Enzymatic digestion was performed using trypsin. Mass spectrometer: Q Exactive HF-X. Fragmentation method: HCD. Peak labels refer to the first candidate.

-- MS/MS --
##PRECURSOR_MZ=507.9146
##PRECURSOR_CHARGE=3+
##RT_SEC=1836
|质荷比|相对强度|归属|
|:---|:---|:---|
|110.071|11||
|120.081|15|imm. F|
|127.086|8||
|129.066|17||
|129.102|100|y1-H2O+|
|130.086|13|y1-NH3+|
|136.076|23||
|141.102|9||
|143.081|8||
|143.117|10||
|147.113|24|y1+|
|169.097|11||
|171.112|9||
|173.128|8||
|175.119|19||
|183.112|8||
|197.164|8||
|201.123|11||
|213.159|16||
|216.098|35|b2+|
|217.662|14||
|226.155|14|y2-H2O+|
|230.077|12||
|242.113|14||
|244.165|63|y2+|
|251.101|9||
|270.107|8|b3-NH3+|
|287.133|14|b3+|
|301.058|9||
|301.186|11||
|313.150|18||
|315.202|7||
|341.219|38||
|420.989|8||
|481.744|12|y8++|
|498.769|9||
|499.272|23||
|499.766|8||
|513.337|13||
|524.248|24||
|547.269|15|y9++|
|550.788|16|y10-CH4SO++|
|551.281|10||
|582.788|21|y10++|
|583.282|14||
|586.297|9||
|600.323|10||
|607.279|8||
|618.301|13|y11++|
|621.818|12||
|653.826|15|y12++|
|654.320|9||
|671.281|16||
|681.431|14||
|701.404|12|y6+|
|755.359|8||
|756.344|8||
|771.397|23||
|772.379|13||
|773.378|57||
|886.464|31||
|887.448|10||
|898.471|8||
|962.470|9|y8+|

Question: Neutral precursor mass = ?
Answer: Multiplying (m/z − 1.00728) by 3 gives a neutral mass of 1520.722 Da.

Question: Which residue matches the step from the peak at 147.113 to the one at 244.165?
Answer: Here the gap is 97.052, a match for proline (P) with its residue mass of 97.053.

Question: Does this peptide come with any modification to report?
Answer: Yep: oxidation on M8.

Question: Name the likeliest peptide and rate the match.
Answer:
1. TNAAAMNM[+15.9949]GRPFPK: 0.90
2. TNAAAM[+15.9949]NMGRPFPK: 0.10
Localization is not certain.
Probable co-eluting peptide: KLNESQAPK [z=2] - 315.202 y3+, 771.397 b7+, 773.378 y7+, 886.464 y8+